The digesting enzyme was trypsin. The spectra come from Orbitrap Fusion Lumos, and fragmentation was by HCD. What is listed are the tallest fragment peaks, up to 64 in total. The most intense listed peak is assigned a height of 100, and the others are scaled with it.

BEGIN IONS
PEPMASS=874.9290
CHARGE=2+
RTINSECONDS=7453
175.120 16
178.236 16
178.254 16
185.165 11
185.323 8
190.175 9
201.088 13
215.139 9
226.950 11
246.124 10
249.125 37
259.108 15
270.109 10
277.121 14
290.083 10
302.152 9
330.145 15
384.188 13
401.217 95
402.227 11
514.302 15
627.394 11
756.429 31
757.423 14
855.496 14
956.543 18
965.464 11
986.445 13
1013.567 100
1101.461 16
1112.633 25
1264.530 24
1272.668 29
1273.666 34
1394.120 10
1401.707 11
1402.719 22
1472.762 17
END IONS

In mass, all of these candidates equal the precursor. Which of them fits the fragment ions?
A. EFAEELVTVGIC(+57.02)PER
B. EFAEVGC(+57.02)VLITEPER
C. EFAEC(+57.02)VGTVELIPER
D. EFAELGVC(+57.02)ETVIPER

C
b and y ions that find a matching peak: 6 for A, 7 for B, 13 for C and 7 for D.

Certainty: 0.99
Fragment matches: 175.120: y1+; 201.088: int(AE); 249.125: a2+; 259.108: b2-H2O+; 277.121: b2+; 290.083: int(EC(+57.02)); 330.145: b3-H2O+; 384.188: y3-NH3+; 401.217: y3+; 514.302: y4+; 627.394: y5+; 756.429: y6+; 855.496: y7+; 956.543: y8+; 1013.567: y9+; 1112.633: y10+; 1272.668: y11+; 1273.666: y11+ isotope; 1401.707: y12+; 1472.762: y13+